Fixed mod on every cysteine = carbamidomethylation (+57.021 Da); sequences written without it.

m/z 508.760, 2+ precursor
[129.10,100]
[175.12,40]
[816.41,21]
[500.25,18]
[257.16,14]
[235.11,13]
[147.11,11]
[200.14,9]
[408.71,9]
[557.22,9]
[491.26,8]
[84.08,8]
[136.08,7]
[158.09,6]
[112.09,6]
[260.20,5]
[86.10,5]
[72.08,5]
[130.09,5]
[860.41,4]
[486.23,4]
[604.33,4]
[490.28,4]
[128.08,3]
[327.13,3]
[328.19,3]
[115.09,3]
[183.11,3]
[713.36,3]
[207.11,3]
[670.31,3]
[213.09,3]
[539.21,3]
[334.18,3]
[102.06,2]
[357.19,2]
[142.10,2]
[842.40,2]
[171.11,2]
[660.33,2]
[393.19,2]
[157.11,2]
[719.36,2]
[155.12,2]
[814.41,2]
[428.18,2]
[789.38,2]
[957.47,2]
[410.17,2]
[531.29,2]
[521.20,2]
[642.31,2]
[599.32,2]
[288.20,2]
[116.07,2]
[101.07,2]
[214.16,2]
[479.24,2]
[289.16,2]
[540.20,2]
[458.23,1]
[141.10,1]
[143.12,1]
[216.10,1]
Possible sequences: {"RAEELNER": "99%"}
Chemical formula: C40H69N15O16
Share of listed intensity explained: 29%
Taxon: Caenorhabditis elegans
Neutral mass: 1015.505 Da
Residues whose order the peaks leave open: L5-N6
Ion assignments: 175.12 [y1+], 531.29 [y4+], 660.33 [y5+], 789.38 [y6+], 860.41 [y7+], 357.19 [b3+], 486.23 [b4+], 713.36 [b6+], 842.40 [b7+], 157.11 [y1-H2O+], 158.09 [y1-NH3+], 235.11 [b4-NH3++], 458.23 [a4+], 500.25 [precursor-NH3++], 86.10 [Imm-L/I], 102.06 [Imm-E], 112.09 [Imm-R-NH3]

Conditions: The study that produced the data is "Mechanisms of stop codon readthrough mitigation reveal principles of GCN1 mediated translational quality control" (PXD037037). Species listed for the study: Caenorhabditis elegans and Homo sapiens. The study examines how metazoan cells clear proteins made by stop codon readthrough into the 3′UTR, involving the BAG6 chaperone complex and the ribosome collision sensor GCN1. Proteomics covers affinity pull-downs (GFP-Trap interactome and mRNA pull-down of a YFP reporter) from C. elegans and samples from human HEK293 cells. Protease: trypsin. MS/MS on Q Exactive HF, fragmentation by HCD.